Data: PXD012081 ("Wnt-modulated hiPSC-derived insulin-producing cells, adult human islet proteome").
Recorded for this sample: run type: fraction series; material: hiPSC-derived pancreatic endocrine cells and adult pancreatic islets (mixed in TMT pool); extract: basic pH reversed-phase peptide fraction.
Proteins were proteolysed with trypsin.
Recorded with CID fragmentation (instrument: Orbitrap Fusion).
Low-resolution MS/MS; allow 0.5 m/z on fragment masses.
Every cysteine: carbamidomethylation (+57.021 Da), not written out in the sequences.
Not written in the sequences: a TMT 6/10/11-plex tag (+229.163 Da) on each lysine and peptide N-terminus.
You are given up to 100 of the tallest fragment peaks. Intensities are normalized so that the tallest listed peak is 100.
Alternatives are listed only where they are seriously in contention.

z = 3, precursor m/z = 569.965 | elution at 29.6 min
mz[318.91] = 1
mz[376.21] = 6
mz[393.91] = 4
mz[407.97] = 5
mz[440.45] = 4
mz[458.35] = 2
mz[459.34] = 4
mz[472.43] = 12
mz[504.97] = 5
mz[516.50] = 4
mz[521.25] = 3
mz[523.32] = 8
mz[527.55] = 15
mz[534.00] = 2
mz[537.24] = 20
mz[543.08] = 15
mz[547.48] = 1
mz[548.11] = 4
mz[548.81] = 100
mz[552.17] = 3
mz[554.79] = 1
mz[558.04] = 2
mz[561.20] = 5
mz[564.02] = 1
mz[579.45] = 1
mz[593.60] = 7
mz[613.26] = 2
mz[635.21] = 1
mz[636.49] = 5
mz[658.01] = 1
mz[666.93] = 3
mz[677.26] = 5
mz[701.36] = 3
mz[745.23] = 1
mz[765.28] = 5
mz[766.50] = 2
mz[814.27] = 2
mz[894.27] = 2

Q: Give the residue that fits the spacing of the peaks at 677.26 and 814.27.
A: The spacing of 137.01 matches histidine (H), whose residue mass is 137.06.

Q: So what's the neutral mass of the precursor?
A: The expression (m/z − 1.00728) × 3 evaluates to 1706.873 Da.

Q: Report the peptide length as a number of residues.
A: Number of residues: 10.

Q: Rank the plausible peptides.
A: TM[Oxidation]AQHEELM[Oxidation]K (0.99)

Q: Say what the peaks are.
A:
y1: 376.21
b6 2+: 472.43
y6 2+: 516.50
a3: 521.25
y2: 523.32
b7-H2O 2+: 527.55
b7 2+: 537.24
y3: 636.49
b9 2+: 666.93
b4: 677.26
y4: 765.28
b5: 814.27